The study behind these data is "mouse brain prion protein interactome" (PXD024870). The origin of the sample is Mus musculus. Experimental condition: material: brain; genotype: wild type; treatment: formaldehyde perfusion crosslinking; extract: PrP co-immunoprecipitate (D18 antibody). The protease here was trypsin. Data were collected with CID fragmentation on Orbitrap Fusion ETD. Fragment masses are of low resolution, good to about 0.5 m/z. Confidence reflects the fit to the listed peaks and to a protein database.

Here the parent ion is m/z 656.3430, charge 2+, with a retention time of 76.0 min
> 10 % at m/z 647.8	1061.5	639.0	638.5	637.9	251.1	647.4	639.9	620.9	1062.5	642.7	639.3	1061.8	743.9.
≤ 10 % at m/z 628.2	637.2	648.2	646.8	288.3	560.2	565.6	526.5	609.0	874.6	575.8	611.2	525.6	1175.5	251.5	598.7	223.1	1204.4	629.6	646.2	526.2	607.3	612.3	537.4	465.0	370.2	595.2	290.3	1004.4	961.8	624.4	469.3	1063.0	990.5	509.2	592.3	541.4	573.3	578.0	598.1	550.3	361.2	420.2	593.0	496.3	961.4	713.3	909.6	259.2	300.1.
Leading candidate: HLTSGNWEVIR, 85%
Modifications: none | Formula: C58H90N18O17 | Mass error: -1.3 ppm | Matched intensity: 29% | Taxon: Mus musculus
Peak annotations: a2 (223.1), b2 (251.1), y2 (288.3), y3-17 (370.2), b5 (496.3), b6-18 (592.3), p-18(2+) (647.8), y9 (1061.5)